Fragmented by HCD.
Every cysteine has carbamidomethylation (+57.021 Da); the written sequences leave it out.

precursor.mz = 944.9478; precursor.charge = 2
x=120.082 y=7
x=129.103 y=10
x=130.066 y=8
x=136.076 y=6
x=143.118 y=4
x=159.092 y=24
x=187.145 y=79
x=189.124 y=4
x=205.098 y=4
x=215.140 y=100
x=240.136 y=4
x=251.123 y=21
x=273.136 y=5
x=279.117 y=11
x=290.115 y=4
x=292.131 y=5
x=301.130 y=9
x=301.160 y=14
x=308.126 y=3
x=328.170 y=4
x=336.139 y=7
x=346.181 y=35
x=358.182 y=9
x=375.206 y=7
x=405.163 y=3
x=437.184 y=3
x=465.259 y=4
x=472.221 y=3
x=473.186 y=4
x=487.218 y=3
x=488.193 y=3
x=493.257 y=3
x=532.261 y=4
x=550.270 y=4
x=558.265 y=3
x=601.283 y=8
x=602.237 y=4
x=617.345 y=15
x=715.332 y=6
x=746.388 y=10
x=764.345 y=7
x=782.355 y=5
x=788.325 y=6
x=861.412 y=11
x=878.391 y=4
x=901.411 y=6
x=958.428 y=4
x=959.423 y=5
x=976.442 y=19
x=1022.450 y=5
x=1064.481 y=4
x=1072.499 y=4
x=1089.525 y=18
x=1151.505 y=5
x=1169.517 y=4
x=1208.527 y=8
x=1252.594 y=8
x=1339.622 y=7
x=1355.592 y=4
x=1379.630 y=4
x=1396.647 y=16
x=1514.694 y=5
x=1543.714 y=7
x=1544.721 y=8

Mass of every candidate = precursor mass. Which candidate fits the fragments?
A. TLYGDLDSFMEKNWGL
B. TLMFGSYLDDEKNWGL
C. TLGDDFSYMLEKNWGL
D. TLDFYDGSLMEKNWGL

Answer: B
A count of matched b and y ions gives 7 for A, 15 for B, 6 for C and 6 for D.

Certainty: high
Explained peaks: 120.08 [immonium F] | 136.08 [immonium Y] | 159.09 [immonium W] | 187.15 [a2] | 189.12 [y2] | 205.10 [int. FG] | 215.14 [b2] | 251.12 [int. MF-CO] | 273.14 [int. NW-CO] | 279.12 [int. MF] | 290.12 [int. GSY-H2O] | 292.13 [int. FGS] | 301.13 [int. NW] | 308.13 [int. GSY] | 328.17 [b3-H2O] | 336.14 [int. MFG] | 346.18 [b3] | 375.21 [y3] | 472.22 [y4-NH3] | 487.22 [int. DEKN] | 532.26 [b5-H2O] | 550.27 [b5] | 617.35 [y5] | 746.39 [y6] | 782.36 [b7-H2O] | 861.41 [y7] | 958.43 [y8-H2O] | 959.42 [y8-NH3] | 976.44 [y8] | 1072.50 [y9-NH3] | 1089.53 [y9] | 1252.59 [y10] | 1339.62 [y11] | 1379.63 [y12-NH3] | 1396.65 [y12] | 1514.69 [b13] | 1543.71 [y13] | 1544.72 [y13 iso1]